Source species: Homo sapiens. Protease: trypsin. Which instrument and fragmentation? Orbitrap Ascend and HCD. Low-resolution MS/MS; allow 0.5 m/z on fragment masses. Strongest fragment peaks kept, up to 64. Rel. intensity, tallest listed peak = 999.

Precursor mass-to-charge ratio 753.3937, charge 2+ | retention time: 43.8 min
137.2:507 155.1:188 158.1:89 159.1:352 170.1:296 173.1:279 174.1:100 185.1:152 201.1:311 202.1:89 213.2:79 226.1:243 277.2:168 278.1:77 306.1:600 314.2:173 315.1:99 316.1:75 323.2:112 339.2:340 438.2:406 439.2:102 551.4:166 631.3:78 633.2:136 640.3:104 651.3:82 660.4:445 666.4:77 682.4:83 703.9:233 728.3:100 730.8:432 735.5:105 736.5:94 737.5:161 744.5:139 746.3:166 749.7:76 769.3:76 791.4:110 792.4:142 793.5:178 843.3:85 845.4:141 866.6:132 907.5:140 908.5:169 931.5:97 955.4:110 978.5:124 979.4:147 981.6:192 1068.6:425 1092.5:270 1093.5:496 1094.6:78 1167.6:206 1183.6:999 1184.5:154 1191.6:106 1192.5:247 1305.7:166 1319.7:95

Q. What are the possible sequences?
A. WK[Label:13C(6)15N(2)]DSDEADLVLAK[Label:13C(6)15N(2)]
Match probability: 99%
Other contenders: none close

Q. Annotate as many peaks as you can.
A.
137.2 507 y1-H2O
155.1 188 y1
158.1 89 ?
159.1 352 ?
170.1 296 ?
173.1 279 ?
174.1 100 ?
185.1 152 ?
201.1 311 ?
202.1 89 ?
213.2 79 ?
226.1 243 y2
277.2 168 ?
278.1 77 ?
306.1 600 b2-NH3
314.2 173 ?
315.1 99 ?
316.1 75 ?
323.2 112 b2
339.2 340 y3
438.2 406 b3 or y4
439.2 102 ?
551.4 166 y5
631.3 78 ?
633.2 136 ?
640.3 104 b5
651.3 82 ?
660.4 445 y12++
666.4 77 y6
682.4 83 ?
703.9 233 ?
728.3 100 ?
730.8 432 ?
735.5 105 ?
736.5 94 ?
737.5 161 y7
744.5 139 precursor-H2O++
746.3 166 ?
749.7 76 ?
769.3 76 b6
791.4 110 ?
792.4 142 ?
793.5 178 ?
843.3 85 ?
845.4 141 ?
866.6 132 y8
907.5 140 ?
908.5 169 ?
931.5 97 ?
955.4 110 b8
978.5 124 ?
979.4 147 ?
981.6 192 y9
1068.6 425 y10
1092.5 270 ?
1093.5 496 ?
1094.6 78 ?
1167.6 206 b10
1183.6 999 y11
1184.5 154 y11 iso1
1191.6 106 ?
1192.5 247 ?
1305.7 166 ?
1319.7 95 y12

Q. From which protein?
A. Chromobox protein homolog 3 (CBX3, Q13185), residues 142 to 154.